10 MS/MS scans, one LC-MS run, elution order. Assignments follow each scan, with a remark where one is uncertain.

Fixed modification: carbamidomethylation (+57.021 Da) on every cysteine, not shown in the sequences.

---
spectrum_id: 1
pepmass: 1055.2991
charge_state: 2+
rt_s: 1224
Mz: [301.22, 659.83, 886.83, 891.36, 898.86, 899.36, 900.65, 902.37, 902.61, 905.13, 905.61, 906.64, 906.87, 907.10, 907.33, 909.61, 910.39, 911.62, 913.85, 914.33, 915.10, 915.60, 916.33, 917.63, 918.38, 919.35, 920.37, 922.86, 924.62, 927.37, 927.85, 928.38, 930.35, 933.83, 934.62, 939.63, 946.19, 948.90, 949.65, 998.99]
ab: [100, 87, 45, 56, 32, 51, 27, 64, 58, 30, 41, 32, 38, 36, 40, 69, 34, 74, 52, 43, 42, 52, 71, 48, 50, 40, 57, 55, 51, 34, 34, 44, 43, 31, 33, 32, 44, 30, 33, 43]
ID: no reliable match
Precursor neutral mass: 2108.584 Da

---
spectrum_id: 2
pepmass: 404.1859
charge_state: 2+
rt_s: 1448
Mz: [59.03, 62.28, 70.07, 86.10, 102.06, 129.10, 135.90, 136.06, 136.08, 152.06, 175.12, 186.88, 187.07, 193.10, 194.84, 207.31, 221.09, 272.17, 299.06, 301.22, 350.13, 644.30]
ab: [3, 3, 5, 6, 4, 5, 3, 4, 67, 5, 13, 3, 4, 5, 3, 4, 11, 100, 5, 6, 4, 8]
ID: YGEADPR
Match confidence: 0.80
Lower-ranked matches: none of these (prob. 0.20)
Precursor neutral mass: 806.357 Da
Assigned peaks:
- y1, 175.12
- y2, 272.17
- y6, 644.30
- b2, 221.09
- b3, 350.13
- a2, 193.10
- int. GE, 187.07
- Imm-P, 70.07
- Imm-E, 102.06
- Imm-Y, 136.08

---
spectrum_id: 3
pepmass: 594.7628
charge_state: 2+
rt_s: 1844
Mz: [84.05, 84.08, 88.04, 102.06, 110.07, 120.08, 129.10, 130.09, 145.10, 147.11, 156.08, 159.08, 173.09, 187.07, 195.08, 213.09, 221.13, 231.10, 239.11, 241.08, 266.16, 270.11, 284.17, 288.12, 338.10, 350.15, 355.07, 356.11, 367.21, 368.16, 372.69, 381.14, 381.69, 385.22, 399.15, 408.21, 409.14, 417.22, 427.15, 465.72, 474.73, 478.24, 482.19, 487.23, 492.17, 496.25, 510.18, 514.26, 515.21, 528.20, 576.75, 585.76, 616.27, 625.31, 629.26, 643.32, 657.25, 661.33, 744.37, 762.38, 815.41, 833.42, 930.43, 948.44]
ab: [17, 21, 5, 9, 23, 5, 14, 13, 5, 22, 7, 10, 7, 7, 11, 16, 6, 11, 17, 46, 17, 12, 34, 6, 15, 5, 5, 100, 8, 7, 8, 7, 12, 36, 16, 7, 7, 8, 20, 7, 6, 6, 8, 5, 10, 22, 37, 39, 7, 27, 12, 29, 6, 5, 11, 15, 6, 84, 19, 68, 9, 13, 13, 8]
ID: unknown
Precursor neutral mass: 1187.511 Da

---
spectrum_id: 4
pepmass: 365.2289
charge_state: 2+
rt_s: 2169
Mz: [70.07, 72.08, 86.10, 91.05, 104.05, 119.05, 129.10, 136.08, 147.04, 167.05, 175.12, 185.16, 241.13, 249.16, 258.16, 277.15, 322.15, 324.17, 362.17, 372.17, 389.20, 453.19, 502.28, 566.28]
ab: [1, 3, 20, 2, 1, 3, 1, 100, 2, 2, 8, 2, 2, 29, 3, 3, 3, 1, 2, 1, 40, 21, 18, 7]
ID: IDLGIAK
Match confidence: 0.35
Lower-ranked matches: none of these (prob. 0.65)
Precursor neutral mass: 728.443 Da
Assigned peaks:
- y1-H2O, 129.10
- Imm-L/I, 86.10

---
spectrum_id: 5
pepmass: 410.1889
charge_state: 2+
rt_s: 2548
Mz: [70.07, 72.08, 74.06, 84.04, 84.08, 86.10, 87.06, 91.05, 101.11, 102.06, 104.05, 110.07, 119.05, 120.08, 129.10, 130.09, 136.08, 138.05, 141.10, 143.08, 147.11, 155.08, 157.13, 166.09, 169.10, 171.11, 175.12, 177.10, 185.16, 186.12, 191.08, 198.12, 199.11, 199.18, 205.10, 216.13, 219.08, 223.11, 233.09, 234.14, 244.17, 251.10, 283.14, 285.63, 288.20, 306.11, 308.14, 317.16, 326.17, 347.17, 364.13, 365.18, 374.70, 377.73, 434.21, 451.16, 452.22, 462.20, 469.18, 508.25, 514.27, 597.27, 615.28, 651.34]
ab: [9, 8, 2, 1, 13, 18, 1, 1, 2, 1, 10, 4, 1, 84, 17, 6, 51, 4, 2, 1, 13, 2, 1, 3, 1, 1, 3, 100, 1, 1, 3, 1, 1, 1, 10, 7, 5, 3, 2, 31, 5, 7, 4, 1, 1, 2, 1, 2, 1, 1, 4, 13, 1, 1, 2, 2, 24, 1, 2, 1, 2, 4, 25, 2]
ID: GFYSMSK
Match confidence: 0.85
Lower-ranked matches: none of these (prob. 0.15)
Modifications: none
Source protein: Putative lipoprotein (PBR_2680, D8DX57)
Precursor neutral mass: 818.363 Da
Assigned peaks:
- y1, 147.11
- y2, 234.14
- y3, 365.18
- y4, 452.22
- y5, 615.28
- y5²⁺, 308.14
- b2, 205.10
- y1-H2O, 129.10
- y1-NH3, 130.09
- y2-H2O, 216.13
- y3-H2O, 347.17
- y4-H2O, 434.21
- y5-H2O, 597.27
- a2, 177.10
- int. SM-CO, 191.08
- int. SM, 219.08
- int. YS-CO, 223.11
- int. YS-H2O, 233.09
- int. YS, 251.10
- int. SMS, 306.11
- int. YSMS, 469.18
- Imm-K-NH3, 84.08
- Imm-K, 101.11
- Imm-M, 104.05
- Imm-F, 120.08
- Imm-Y, 136.08

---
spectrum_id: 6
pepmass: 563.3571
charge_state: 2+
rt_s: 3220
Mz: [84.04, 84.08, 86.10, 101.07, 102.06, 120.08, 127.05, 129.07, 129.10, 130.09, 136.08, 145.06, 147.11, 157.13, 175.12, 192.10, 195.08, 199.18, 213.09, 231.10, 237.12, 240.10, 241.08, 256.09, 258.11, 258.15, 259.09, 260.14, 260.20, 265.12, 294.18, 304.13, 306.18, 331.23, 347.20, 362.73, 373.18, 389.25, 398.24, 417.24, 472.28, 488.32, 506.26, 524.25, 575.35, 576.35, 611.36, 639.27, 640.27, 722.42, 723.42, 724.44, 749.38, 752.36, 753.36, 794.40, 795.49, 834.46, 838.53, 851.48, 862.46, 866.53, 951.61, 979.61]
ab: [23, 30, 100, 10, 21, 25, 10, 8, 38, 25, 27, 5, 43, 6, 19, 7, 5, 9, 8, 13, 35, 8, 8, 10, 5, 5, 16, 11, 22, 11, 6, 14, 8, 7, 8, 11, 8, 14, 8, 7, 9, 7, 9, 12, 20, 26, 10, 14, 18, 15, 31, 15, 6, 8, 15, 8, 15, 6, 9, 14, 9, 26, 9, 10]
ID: RINQVLAALK
Match confidence: 0.70
Lower-ranked matches: none of these (prob. 0.30)
Precursor neutral mass: 1124.700 Da
Assigned peaks:
- y1, 147.11
- y2, 260.20
- y3, 331.23
- b5, 611.36
- b5²⁺, 306.18
- b6, 724.44
- b6²⁺, 362.73
- b7, 795.49
- b7²⁺, 398.24
- b8, 866.53
- b9, 979.61
- y1-H2O, 129.10
- y1-NH3, 130.09
- a8, 838.53
- a9, 951.61
- Imm-Q-NH3, 84.04
- Imm-K-NH3, 84.08
- Imm-L/I, 86.10
- Imm-Q, 101.07
Looks chimeric with: TYLYNPDLK, charge 2, m/z 563.79; its peaks: b2 265.12, y4 472.28, y6 749.38, b6 752.36, y7 862.46

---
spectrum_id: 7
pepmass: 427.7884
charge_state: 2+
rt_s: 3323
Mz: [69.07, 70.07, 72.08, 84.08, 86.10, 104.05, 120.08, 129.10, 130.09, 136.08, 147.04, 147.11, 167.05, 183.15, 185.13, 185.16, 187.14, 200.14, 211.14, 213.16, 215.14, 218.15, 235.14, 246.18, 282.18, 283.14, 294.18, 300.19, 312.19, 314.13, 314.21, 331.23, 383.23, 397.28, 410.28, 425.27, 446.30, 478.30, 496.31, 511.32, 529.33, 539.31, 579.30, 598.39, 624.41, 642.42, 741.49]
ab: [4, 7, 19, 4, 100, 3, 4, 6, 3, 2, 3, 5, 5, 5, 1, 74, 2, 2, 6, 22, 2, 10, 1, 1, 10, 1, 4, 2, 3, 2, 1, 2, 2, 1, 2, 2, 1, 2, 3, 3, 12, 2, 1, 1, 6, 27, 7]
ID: IVLTPLAK
Match confidence: 0.95
Modifications: none
Source protein: Putative lipoprotein (PBR_0584, D8DXS7)
Precursor neutral mass: 853.562 Da
Assigned peaks:
- y1, 147.11
- y2, 218.15
- y3, 331.23
- y5, 529.33
- y6, 642.42
- y7, 741.49
- b2, 213.16
- y1-H2O, 129.10
- y1-NH3, 130.09
- y2-H2O, 200.14
- y3-NH3, 314.21
- y4-H2O, 410.28
- y5-H2O, 511.32
- y6-H2O, 624.41
- a2, 185.16
- int. PL-CO, 183.15
- int. LT-CO, 187.14
- int. PL, 211.14
- int. LT, 215.14
- int. PLA, 282.18
- int. LTP-H2O, 294.18
- int. LTP, 312.19
- int. TPLA, 383.23
- int. LTPL, 425.27
- Imm-P, 70.07
- Imm-V, 72.08
- Imm-K-NH3, 84.08
- Imm-L/I, 86.10

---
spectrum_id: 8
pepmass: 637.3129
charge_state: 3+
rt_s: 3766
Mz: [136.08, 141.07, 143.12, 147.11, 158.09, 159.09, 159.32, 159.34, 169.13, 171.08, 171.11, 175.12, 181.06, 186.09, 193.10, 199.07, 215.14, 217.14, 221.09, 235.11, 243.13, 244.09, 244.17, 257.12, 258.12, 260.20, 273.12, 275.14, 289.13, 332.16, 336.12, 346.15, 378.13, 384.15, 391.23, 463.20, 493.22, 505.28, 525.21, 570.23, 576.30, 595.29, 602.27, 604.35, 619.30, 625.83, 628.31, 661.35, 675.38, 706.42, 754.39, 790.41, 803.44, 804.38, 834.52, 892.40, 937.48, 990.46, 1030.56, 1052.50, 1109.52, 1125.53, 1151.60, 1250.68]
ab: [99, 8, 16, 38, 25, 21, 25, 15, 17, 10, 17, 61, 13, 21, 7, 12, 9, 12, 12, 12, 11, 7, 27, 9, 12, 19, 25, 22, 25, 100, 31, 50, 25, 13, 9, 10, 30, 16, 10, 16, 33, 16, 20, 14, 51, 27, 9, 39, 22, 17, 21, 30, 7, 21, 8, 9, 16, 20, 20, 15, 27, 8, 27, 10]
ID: no confident match
Precursor neutral mass: 1908.917 Da

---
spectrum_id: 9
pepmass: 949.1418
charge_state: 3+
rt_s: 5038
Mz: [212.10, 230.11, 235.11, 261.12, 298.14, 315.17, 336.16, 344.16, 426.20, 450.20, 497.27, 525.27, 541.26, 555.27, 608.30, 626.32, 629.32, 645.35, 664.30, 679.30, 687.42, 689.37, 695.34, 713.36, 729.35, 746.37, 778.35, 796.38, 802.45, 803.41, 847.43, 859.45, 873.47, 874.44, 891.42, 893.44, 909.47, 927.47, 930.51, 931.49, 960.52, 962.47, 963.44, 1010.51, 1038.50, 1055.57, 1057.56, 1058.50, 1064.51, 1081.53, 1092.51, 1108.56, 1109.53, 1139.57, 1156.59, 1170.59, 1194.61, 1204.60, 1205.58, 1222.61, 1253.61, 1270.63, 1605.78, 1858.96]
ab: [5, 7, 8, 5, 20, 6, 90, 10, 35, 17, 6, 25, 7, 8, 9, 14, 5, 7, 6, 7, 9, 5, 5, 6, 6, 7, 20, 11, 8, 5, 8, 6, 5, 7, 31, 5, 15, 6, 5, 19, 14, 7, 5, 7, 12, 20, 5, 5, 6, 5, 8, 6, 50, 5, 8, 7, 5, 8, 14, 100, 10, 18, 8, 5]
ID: not identified
Precursor neutral mass: 2844.404 Da

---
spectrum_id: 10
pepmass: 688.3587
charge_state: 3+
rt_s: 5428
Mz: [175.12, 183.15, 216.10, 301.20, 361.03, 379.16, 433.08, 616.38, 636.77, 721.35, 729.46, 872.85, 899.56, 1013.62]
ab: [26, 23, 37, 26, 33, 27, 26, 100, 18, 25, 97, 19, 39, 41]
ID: SQYYTYLMNGLITQLVR
Match confidence: 0.90
Modifications: none
Source protein: Peptidase family M49 (PBR_0117, D8DXT4)
Precursor neutral mass: 2062.054 Da
Assigned peaks:
- y1, 175.12
- y5, 616.38
- y6, 729.46
- y8, 899.56
- y9, 1013.62
- b2, 216.10
- b3, 379.16

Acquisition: Sample organism: Segatella baroniae B14. Sample conditions: strain: B14; material: cells; medium: M2-B. Digest: trypsin. The peptide ions were fragmented by HCD; the mass spectrometer was Q Exactive HF.